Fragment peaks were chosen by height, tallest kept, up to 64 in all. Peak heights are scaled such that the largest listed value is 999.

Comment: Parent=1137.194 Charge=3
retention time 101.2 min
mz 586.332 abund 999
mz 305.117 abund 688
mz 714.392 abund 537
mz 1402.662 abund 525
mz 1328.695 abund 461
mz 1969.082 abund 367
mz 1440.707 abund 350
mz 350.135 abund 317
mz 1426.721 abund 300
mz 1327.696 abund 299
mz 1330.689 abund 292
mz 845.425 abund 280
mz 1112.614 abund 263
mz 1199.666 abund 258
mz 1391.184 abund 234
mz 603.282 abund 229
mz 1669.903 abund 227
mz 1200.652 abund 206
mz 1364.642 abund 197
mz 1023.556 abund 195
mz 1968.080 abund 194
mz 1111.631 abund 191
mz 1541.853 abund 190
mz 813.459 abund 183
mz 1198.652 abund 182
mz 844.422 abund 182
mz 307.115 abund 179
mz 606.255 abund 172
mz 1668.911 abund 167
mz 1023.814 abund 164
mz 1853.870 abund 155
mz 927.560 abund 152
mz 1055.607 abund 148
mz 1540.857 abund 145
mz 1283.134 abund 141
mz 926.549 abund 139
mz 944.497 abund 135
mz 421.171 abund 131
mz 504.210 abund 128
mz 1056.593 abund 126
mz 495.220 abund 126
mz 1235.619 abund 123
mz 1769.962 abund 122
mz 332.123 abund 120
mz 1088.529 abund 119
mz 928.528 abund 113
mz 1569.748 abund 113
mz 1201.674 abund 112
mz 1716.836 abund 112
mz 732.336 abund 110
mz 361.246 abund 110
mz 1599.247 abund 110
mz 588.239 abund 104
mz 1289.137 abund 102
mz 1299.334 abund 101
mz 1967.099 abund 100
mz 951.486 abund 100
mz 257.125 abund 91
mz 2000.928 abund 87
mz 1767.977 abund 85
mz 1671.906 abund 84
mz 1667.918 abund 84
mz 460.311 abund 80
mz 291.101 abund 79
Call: FSDAGQPMSFVLEFHFEPNDYFTNEVLTK
Posterior probability: 90%
Molecular formula: C158H221N35O48S; Calculated mass: 3408.5649 Da; Bonds covered: 10 of 28; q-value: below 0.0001; Organism: Mus musculus; Order not fixed by the main ion series: F1-D3, G5-Q6, P7-E13, P18-E25, L27-K29
Marked peaks:
mz 586.332 abund 999 <unknown>
mz 305.117 abund 688 <unknown>
mz 714.392 abund 537 <unknown>
mz 1402.662 abund 525 <y23(2+)>
mz 1328.695 abund 461 <unknown>
mz 1969.082 abund 367 <unknown>
mz 1440.707 abund 350 <y12>
mz 350.135 abund 317 <b3>
mz 1426.721 abund 300 <unknown>
mz 1327.696 abund 299 <unknown>
mz 1330.689 abund 292 <unknown>
mz 845.425 abund 280 <unknown>
mz 1112.614 abund 263 <unknown>
mz 1199.666 abund 258 <unknown>
mz 1391.184 abund 234 <unknown>
mz 603.282 abund 229 <unknown>
mz 1669.903 abund 227 <unknown>
mz 1200.652 abund 206 <unknown>
mz 1364.642 abund 197 <unknown>
mz 1023.556 abund 195 <unknown>
mz 1968.080 abund 194 <unknown>
mz 1111.631 abund 191 <unknown>
mz 1541.853 abund 190 <unknown>
mz 813.459 abund 183 <unknown>
mz 1198.652 abund 182 <unknown>
mz 844.422 abund 182 <unknown>
mz 307.115 abund 179 <unknown>
mz 606.255 abund 172 <b6>
mz 1668.911 abund 167 <unknown>
mz 1023.814 abund 164 <unknown>
mz 1853.870 abund 155 <y15>
mz 927.560 abund 152 <unknown>
mz 1055.607 abund 148 <unknown>
mz 1540.857 abund 145 <unknown>
mz 1283.134 abund 141 <unknown>
mz 926.549 abund 139 <unknown>
mz 944.497 abund 135 <unknown>
mz 421.171 abund 131 <b4>
mz 504.210 abund 128 <unknown>
mz 1056.593 abund 126 <unknown>
mz 495.220 abund 126 <unknown>
mz 1235.619 abund 123 <unknown>
mz 1769.962 abund 122 <unknown>
mz 332.123 abund 120 <b3-18>
mz 1088.529 abund 119 <unknown>
mz 928.528 abund 113 <unknown>
mz 1569.748 abund 113 <y13>
mz 1201.674 abund 112 <unknown>
mz 1716.836 abund 112 <y14>
mz 732.336 abund 110 <unknown>
mz 361.246 abund 110 <y3>
mz 1599.247 abund 110 <unknown>
mz 588.239 abund 104 <b6-18>
mz 1289.137 abund 102 <unknown>
mz 1299.334 abund 101 <unknown>
mz 1967.099 abund 100 <unknown>
mz 951.486 abund 100 <unknown>
mz 257.125 abund 91 <unknown>
mz 2000.928 abund 87 <y16>
mz 1767.977 abund 85 <unknown>
mz 1671.906 abund 84 <unknown>
mz 1667.918 abund 84 <unknown>
mz 460.311 abund 80 <y4>
mz 291.101 abund 79 <unknown>

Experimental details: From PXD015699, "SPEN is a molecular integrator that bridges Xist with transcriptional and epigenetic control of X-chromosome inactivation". In terms of species, the sample is from Mus musculus. Sample details: material: nuclear extract; extract: GFP-trap immunoprecipitate. The peptides result from digestion with trypsin. MS2 spectra: HCD, acquired on Q Exactive HF-X.